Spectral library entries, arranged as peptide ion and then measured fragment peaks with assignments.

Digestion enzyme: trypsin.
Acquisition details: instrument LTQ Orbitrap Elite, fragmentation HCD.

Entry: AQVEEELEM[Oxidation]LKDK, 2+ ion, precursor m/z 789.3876
102.055	5	imm(E)
119.082	7	?
120.081	5	?
129.102	13	y(1)-H2O
136.076	6	?
147.113	5	y(1)
172.108	7	a(2)
175.119	5	?
183.076	28	b(2)-NH3
200.103	100	b(2)
201.124	5	VE-CO internal
229.118	8	VE internal
230.113	8	?
259.092	7	EE internal
262.139	12	y(2)
299.170	16	b(3)
390.236	8	y(3)
503.321	8	y(4)
585.338	5	?
586.349	5	?
640.311	5	y(10)(2+)
650.356	9	y(5)
715.398	5	y(6)-CH4SO
745.360	5	y(12)-NH3(2+)
757.391	7	prec-CH4SO(2+)
779.401	10	y(6)
828.476	8	?
892.483	12	y(7)
957.524	10	y(8)-CH4SO
1021.518	12	y(8)
1024.483	9	?
1086.564	13	y(9)-CH4SO
1150.563	18	y(9)
1187.536	6	?
1215.611	22	y(10)-CH4SO
1261.593	9	y(10)-H2O
1279.610	29	y(10)
1314.674	27	y(11)-CH4SO
1347.566	9	?
1378.680	30	y(11)
Match confidence: high